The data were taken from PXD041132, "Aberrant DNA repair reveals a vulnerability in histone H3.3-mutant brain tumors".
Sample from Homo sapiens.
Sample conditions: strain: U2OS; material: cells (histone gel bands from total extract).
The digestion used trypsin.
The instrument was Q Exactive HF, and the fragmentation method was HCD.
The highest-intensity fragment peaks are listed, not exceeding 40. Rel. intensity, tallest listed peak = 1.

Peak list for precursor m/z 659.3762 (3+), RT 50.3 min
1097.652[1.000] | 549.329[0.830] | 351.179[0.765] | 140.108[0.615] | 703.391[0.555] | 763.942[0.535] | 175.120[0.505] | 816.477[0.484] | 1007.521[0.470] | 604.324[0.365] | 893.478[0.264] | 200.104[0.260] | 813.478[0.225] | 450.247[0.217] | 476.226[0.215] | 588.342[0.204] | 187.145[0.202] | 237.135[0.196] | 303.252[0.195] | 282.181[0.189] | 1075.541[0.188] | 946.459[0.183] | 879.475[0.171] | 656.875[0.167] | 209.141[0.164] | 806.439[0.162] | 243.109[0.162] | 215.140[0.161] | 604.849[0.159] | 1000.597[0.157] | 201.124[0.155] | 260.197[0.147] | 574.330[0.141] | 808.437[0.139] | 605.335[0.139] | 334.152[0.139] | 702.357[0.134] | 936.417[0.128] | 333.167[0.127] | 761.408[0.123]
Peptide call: VNHVTLSQPK[+56.0262]IVKWDR 90%
Chemical formula: C90H146N26O24
Mass error: +3.3 ppm
Matched intensity: 70%
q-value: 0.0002
Protein: Beta-2-microglobulin (B2M, P61769)
Location: 102-117
Species: Homo sapiens
Interpreted peaks:
1097.652[1.000] [y(8)] | 549.329[0.830] [y(8)^2] | 351.179[0.765] [b(3)] | 140.108[0.615] [unassigned] | 703.391[0.555] [y(5)] | 763.942[0.535] [y(12)^2] | 175.120[0.505] [y(1)] | 816.477[0.484] [y(6)] | 1007.521[0.470] [unassigned] | 604.324[0.365] [y(4)] | 893.478[0.264] [unassigned] | 200.104[0.260] [unassigned] | 813.478[0.225] [y(13)^2] | 450.247[0.217] [b(4)] | 476.226[0.215] [y(3)] | 588.342[0.204] [y(14)^3] | 187.145[0.202] [internal-TL-28] | 237.135[0.196] [internal-HV] | 303.252[0.195] [unassigned] | 282.181[0.189] [internal-PK[+56.0262]] | 1075.541[0.188] [unassigned] | 946.459[0.183] [unassigned] | 879.475[0.171] [b(8)] | 656.875[0.167] [y(10)^2] | 209.141[0.164] [internal-HV-28] | 806.439[0.162] [unassigned] | 243.109[0.162] [unassigned] | 215.140[0.161] [internal-TL] | 604.849[0.159] [y(9)-17^2] | 1000.597[0.157] [y(7)] | 201.124[0.155] [internal-VT] | 260.197[0.147] [unassigned] | 574.330[0.141] [unassigned] | 808.437[0.139] [unassigned] | 605.335[0.139] [unassigned] | 334.152[0.139] [b(3)-17] | 702.357[0.134] [unassigned] | 936.417[0.128] [unassigned] | 333.167[0.127] [b(3)-18] | 761.408[0.123] [unassigned]